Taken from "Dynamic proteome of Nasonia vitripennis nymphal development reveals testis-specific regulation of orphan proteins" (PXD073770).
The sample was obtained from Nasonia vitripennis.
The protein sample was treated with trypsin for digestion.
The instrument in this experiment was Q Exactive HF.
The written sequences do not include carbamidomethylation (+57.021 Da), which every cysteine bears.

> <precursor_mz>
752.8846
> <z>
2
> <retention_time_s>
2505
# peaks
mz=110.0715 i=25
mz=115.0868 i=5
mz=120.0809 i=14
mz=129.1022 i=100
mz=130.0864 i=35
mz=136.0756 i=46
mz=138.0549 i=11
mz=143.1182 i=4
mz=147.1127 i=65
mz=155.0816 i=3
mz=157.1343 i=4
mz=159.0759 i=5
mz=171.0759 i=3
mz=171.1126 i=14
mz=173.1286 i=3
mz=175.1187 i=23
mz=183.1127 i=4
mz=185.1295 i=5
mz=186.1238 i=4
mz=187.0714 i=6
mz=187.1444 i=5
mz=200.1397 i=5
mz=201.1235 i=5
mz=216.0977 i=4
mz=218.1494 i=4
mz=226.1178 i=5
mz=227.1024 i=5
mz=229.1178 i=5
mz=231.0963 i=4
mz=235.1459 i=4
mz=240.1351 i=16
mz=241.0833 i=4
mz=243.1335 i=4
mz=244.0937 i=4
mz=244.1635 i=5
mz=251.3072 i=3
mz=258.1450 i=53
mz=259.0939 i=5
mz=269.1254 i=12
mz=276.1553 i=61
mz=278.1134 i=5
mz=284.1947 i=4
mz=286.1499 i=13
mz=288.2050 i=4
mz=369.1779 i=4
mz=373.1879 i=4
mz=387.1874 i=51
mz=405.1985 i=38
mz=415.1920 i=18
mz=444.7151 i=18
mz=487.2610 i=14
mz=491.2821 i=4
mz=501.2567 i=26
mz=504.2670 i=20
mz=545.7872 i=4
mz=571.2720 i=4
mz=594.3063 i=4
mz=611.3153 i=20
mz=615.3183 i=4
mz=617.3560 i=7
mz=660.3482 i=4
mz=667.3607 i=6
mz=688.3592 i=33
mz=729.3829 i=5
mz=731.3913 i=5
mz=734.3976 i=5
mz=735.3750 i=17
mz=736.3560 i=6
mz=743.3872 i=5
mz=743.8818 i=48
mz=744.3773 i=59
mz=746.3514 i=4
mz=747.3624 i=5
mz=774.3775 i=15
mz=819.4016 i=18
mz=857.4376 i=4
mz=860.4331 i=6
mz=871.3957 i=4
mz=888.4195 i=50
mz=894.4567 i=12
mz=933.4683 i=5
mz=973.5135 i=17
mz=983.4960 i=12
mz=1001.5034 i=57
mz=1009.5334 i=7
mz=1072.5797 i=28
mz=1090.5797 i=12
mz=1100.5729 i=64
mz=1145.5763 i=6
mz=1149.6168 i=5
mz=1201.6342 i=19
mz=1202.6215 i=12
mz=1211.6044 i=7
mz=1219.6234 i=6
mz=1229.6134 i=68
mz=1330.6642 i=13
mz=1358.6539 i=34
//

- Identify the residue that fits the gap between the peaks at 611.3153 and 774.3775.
  Spacing 163.0622 -> tyrosine (Y), residue mass 163.0633.

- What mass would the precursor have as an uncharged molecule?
  1503.755 Da, the result of (m/z minus 1.00728) times 2.

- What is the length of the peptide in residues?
  It has 12 residues.

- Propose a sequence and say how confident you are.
  EREPVYNLVEEK [0.99]

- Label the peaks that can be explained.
  129.1022 -> y1-H2O | 130.0864 -> y1-NH3 | 136.0756 -> imm. Y | 147.1127 -> y1 | 201.1235 -> int(VE-CO) | 227.1024 -> int(EP) | 229.1178 -> int(VE) | 231.0963 -> int(EE-CO) | 241.0833 -> int(EE-H2O) | 258.1450 -> y2-H2O | 259.0939 -> int(EE) | 269.1254 -> b2-NH3 | 276.1553 -> y2 | 278.1134 -> int(YN) | 286.1499 -> b2 | 387.1874 -> y3-H2O | 405.1985 -> y3 | 415.1920 -> b3 | 444.7151 -> b7²⁺ | 501.2567 -> b8²⁺ | 504.2670 -> y4 | 545.7872 -> y9²⁺ | 611.3153 -> b5 | 615.3183 -> b10²⁺ | 617.3560 -> y5 | 688.3592 -> y11²⁺ | 731.3913 -> y6 | 743.8818 -> precursor-H2O²⁺ | 744.3773 -> precursor-NH3²⁺ | 774.3775 -> b6 | 871.3957 -> b7-NH3 | 888.4195 -> b7 | 894.4567 -> y7 | 973.5135 -> a8 | 983.4960 -> b8-H2O | 1001.5034 -> b8 | 1072.5797 -> y9-H2O | 1090.5797 -> y9 | 1100.5729 -> b9 | 1211.6044 -> b10-H2O | 1219.6234 -> y10 | 1229.6134 -> b10 | 1330.6642 -> a11 | 1358.6539 -> b11

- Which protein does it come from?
  DRBM domain-containing protein (A0A7M7QEL7), residues 543 to 554 (other genes whose proteins hold it: 1).